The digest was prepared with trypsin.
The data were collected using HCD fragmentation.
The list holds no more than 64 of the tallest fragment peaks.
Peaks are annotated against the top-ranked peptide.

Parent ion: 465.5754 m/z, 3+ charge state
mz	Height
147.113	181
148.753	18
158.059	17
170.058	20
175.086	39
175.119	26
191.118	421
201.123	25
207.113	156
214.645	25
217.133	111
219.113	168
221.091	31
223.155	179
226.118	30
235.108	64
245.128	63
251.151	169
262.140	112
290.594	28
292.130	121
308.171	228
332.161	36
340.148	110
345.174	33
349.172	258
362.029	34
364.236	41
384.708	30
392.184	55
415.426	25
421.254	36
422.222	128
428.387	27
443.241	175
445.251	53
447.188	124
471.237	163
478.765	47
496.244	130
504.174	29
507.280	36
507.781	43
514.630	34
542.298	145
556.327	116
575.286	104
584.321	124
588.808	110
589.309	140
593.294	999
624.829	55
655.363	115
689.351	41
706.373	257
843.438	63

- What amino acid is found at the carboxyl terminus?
  K, that is, lysine.

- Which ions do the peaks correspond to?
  {"147.113": "y1", "175.086": "y3++", "191.118": "a2", "207.113": "internal-AY-CO", "217.133": "internal-PF-CO", "219.113": "b2", "221.091": "internal-YG", "223.155": "internal-LH-CO", "235.108": "internal-AY", "245.128": "internal-PF", "251.151": "internal-LH", "262.140": "y2", "292.130": "internal-AYG", "308.171": "internal-GLH", "332.161": "internal-PFS", "345.174": "b6++", "349.172": "y3", "364.236": "internal-LHI", "421.254": "internal-GLHI", "422.222": "y7++", "447.188": "internal-PFSD", "471.237": "internal-YGLH", "478.765": "y8++", "496.244": "y4", "507.280": "y9++", "507.781": "y9++ 13C", "575.286": "y5-H2O", "588.808": "y10++", "589.309": "y10++ 13C", "593.294": "y5", "689.351": "b6", "706.373": "y6", "843.438": "y7"}

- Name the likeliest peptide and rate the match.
  FAYGLHIPFSDK, very strong, 99%

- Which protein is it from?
  Signal peptidase I (lepB, Q6MPK0, Bdellovibrio bacteriovorus), residues 61 to 72.

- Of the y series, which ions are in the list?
  y1, y2, y3, y4, y5, y6, y7, y8, y9 and y10.